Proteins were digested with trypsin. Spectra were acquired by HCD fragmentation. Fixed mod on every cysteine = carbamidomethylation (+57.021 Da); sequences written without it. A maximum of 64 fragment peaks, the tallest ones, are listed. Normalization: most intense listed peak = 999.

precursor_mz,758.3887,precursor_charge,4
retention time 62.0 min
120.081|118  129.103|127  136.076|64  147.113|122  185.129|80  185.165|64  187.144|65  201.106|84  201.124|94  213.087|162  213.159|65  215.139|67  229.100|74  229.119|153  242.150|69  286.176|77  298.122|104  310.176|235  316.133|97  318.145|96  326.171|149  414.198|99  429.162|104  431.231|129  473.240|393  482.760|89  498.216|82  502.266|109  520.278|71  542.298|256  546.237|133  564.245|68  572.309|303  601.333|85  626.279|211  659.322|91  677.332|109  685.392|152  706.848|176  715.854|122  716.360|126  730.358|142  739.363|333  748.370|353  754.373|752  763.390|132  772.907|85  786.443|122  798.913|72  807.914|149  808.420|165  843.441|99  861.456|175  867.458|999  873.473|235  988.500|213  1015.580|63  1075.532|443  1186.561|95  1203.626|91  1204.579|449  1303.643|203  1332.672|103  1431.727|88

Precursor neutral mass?
From (m/z − 1.00728) × 4 we get 3029.526 Da.

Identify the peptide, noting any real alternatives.
KLQGDPDLPMSFTLAIVESDSTIVYYK
Conf.: 99%

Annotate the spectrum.
b8 at 867.458, b7 at 754.373, y10 at 1204.579, y9 at 1075.532, y3 at 473.240, y4 at 572.309, b5 at 542.298, y2 at 310.176, y7 at 873.473, y8 at 988.500, y11 at 1303.643, b13-H2O^2 at 706.848, b15^2 isotope at 808.420, internal DP at 213.087, internal DL at 229.119, y5 at 685.392, internal PDL at 326.171, b15^2 at 807.914, b14-H2O^2 at 763.390, y1-H2O at 129.103, b13^2 isotope at 716.360, y1 at 147.113, y6 at 786.443, b13^2 at 715.854, Imm-F at 120.081, internal PMSFTL at 677.332, internal PMS-H2O at 298.122, internal LQGD at 414.198, internal PMS at 316.133, y10-H2O at 1186.561, internal DL-CO at 201.124, b9^2 at 482.760, internal PM-CO at 201.106, internal LA at 185.129, internal TLA at 286.176, internal PM at 229.100, b15-H2O^2 at 798.913, internal LQ at 242.150, internal PMSFT at 564.245, internal TL at 215.139, internal IV at 213.159, internal TL-CO at 187.144, internal IV-CO at 185.165, Imm-Y at 136.076

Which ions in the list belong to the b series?
b5, b7, b8, b9, b13 and b15.

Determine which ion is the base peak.
m/z: 867.458 | Ion: b8 | Description: the first 8 residues (KLQGDPDL), charge 1+

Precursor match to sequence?
The m/z calculates to 758.3900, so the error is -1.7 ppm.

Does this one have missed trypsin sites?
missed=1; after K1.